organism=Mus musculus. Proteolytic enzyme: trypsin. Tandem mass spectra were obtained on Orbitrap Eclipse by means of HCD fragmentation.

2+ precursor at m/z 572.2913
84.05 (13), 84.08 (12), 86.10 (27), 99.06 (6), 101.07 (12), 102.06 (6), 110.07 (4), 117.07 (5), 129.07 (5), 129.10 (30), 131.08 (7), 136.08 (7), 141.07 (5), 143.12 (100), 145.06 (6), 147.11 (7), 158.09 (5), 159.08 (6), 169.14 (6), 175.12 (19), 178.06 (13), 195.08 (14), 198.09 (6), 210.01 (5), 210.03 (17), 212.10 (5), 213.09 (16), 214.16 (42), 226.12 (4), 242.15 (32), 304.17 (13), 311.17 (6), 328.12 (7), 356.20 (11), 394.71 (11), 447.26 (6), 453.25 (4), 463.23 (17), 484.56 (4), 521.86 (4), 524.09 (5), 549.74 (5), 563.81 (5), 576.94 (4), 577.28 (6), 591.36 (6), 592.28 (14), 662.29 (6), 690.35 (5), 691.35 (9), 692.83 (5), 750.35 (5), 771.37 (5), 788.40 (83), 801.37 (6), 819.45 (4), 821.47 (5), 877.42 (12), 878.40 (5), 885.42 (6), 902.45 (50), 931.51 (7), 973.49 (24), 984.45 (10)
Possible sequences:
#1 [Carbamidomethyl]-IANPVEGSSGR	0.70
#2 something unlisted	0.30
Interpreted peaks: 84.05: E-H2O immonium, 86.10: L/I immonium, 102.06: E immonium, 117.07: internal GS-CO, 143.12: a1, 145.06: internal GS, 158.09: y1-NH3, 175.12: y1, 212.10: internal NP, 214.16: a2, 242.15: b2, 311.17: internal NPV, 356.20: b3, 394.71: y8²⁺, 453.25: b4, 463.23: y5, 592.28: y6, 691.35: y7, 771.37: y8-NH3, 788.40: y8, 885.42: y9-NH3, 902.45: y9, 973.49: y10